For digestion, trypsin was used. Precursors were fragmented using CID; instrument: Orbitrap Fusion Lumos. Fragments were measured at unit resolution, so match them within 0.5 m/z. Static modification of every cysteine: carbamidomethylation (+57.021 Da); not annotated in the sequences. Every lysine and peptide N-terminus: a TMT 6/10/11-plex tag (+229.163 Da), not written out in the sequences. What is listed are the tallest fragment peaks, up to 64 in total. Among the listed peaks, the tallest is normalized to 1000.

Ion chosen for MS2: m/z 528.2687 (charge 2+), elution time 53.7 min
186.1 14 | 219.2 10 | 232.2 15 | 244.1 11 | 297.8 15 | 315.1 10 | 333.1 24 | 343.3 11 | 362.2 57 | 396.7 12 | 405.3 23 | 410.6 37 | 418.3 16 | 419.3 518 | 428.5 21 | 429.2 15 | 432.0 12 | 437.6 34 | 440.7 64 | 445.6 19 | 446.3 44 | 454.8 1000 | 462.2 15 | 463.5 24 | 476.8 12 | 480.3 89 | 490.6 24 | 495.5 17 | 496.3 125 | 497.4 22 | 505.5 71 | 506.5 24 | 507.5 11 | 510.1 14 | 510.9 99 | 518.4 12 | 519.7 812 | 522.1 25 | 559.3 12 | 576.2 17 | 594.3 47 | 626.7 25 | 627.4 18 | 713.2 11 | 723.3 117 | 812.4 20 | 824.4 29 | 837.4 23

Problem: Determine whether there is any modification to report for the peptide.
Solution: No modifications to list.

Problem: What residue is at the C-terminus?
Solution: E (glutamate).

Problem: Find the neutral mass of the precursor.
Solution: The value is 1054.523 Da, the product of (m/z − 1.00728) and 2.

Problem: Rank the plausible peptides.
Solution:
#1 LHNENAE: very strong

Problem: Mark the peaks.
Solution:
y3 333.1
b2 480.3
b3 594.3
b4 723.3
b4++ 362.2
b5 837.4
b5++ 419.3
b6++ 454.8
prec-H2O++ 519.7

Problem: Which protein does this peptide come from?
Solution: Ubiquitin-conjugating enzyme E2 Z (Ube2z, Q3B7D1), residues 330 to 336.

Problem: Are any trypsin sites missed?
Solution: None present.